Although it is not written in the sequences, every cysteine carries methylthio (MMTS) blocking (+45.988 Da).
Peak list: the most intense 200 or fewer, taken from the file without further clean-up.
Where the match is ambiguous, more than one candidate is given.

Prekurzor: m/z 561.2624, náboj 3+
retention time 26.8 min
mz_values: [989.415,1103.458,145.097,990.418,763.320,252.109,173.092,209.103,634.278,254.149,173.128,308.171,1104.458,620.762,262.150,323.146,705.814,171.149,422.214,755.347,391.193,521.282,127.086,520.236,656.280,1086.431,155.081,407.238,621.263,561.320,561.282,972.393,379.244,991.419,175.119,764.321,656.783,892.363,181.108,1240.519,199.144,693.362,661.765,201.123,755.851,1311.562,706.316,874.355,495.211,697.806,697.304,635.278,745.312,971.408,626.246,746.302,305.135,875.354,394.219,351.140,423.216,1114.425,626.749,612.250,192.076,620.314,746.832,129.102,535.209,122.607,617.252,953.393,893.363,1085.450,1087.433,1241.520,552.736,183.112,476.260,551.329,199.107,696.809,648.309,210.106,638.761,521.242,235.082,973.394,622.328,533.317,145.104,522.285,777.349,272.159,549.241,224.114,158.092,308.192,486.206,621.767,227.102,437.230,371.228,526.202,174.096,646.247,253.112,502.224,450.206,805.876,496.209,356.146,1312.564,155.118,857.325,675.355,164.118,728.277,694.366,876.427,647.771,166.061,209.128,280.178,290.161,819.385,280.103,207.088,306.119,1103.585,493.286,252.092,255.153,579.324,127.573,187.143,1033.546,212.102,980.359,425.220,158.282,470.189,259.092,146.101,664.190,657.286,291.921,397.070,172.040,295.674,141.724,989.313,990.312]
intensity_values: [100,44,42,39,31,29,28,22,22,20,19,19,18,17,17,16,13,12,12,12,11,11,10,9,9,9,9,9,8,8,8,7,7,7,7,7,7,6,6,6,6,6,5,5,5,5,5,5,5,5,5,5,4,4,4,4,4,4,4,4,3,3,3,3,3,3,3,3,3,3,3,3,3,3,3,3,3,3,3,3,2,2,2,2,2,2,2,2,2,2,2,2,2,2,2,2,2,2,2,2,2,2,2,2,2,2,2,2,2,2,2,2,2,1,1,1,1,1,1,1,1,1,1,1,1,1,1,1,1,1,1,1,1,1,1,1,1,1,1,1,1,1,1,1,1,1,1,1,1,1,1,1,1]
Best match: ATVVAHNPEENEESR, probability 0.99
Modified residues: none; Chemical formula: C68H108N22O28; Calculated mass: 1680.7703 Da; Protein match: AIG1-type G domain-containing protein (AXG93_3296s1110, A0A176WM66); Location: 650-664; Organism: Marchantia polymorpha; Precursor neutral mass: 1680.765 Da; Termini: one end was not made by the enzyme
Ion assignments: 145.10: a2, 146.10: a2 M+1, 155.08: b2-H2O, 158.09: y1-NH3, 171.15: int VV-CO, 173.09: b2, 173.13: int TV-CO, 174.10: b2 M+1, 175.12: y1, 181.11: int AH-CO, 183.11: int TV-H2O, 199.11: int PE-CO, 199.14: int VV, 201.12: int TV, 209.10: int AH, 210.11: int AH M+1, 212.10: int NP, 227.10: int PE, 252.11: y4-NH3^2, 254.15: b3-H2O, 255.15: b3-H2O M+1, 259.09: int EE, 262.15: y2, 272.16: b3, 308.17: int VAH, 323.15: int AHN, 356.15: int PEE, 371.23: b4, 391.19: y3, 407.24: int VVAH, 422.21: int VAHN, 423.22: int VAHN M+1, 470.19: int NPEE, 486.21: y8-H2O^2, 495.21: y8^2, 502.22: y4-H2O, 520.24: y4, 521.24: y4 M+1, 551.33: a6, 579.32: b6, 612.25: y10-NH3^2, 617.25: y5-NH3, 620.76: y10^2, 621.26: y10^2 M+1, 621.77: y10^2 M+2, 634.28: y5, 635.28: y5 M+1, 647.77: y11-NH3^2, 656.28: y11^2, 656.78: y11^2 M+1, 657.29: y11^2 M+2, 675.36: b7-H2O, 693.36: b7, 694.37: b7 M+1, 696.81: y12-H2O^2, 697.30: y12-NH3^2, 697.81: y12-NH3^2 M+1, 705.81: y12^2, 706.32: y12^2 M+1, 745.31: y6-H2O, 746.83: y13-NH3^2, 755.35: y13^2, 755.85: y13^2 M+1, 763.32: y6, 764.32: y6 M+1, 805.88: y14^2, 874.36: y7-H2O, 875.35: y7-H2O M+1, 892.36: y7, 893.36: y7 M+1, 971.41: y8-H2O, 972.39: y8-NH3, 973.39: y8-NH3 M+1, 989.42: y8, 990.42: y8 M+1, 991.42: y8 M+2, 1085.45: y9-H2O, 1086.43: y9-NH3, 1087.43: y9-NH3 M+1, 1103.46: y9, 1104.46: y9 M+1, 1240.52: y10, 1241.52: y10 M+1, 1311.56: y11, 1312.56: y11 M+1

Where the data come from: The biological material was derived from Marchantia polymorpha. enzyme=trypsin. Run on Orbitrap Exploris 480, fragmented with HCD.